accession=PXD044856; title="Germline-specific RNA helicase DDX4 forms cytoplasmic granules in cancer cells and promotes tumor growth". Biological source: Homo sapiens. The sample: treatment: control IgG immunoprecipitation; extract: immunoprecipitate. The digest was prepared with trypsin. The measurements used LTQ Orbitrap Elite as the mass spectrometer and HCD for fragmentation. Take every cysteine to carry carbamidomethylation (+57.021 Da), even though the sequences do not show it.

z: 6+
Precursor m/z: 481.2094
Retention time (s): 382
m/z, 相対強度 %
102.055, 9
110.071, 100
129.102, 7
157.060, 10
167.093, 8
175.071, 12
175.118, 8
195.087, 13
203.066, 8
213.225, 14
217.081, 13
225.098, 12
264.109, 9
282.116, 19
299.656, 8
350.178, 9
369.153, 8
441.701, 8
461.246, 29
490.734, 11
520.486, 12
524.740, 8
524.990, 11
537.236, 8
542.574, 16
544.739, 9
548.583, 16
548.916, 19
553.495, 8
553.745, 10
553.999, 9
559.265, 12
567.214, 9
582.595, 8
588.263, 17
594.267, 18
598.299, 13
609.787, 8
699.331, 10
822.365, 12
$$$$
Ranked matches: {"SGHSESSDSEVHSGGSHTHSGHTHSQAR": 0.90}
Modified residues: none
Molecular formula: C112H168N44O47
Source protein: Filaggrin-2 (FLG2, Q5D862)
Residues: 1878-1905
Residues whose order the peaks leave open: S1-H3, E5-V11, S13-H17, S20-H22, S25-A27
Peak annotations:
102.055	E immonium
110.071	H immonium
157.060	int SS-H2O
167.093	int GH-CO
175.071	int SS
175.118	y1
195.087	int GH
203.066	int SD
217.081	int SE
225.098	int HS
264.109	b3-H2O
282.116	b3
299.656	y5++
350.178	y6++
369.153	b4
461.246	y4
490.734	y9++
548.583	y16+++
548.916	y16+++ iso1
559.265	y10++
567.214	b6-H2O
594.267	y17+++
598.299	y5
609.787	y11++
822.365	y16++